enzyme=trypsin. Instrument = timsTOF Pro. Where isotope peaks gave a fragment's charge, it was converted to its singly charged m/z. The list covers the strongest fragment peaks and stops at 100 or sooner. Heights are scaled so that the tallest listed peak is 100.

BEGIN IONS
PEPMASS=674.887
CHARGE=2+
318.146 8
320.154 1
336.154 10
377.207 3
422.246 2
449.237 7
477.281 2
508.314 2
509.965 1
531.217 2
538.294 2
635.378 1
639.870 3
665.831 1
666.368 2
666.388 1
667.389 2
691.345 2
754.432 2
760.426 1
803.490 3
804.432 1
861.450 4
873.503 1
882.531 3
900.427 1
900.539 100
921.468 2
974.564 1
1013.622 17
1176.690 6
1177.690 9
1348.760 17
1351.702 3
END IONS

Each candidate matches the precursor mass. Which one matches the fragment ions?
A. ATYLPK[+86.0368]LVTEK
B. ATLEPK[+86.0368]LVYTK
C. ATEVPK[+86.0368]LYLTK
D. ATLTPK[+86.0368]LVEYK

A. The b and y ion matches total 9 for A, 1 for B, 1 for C and 2 for D.

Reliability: 90%
Fragment matches: 318.146 [b3-H2O] | 336.154 [b3] | 377.207 [y3] | 449.237 [b4] | 666.368 [p-NH3++] | 754.432 [int(PK[+86.0368]LVTE)] | 760.426 [b6] | 803.490 [y6] | 873.503 [b7] | 882.531 [y7-H2O] | 900.539 [y7] | 1013.622 [y8] | 1176.690 [y9] | 1177.690 [y9 isotope]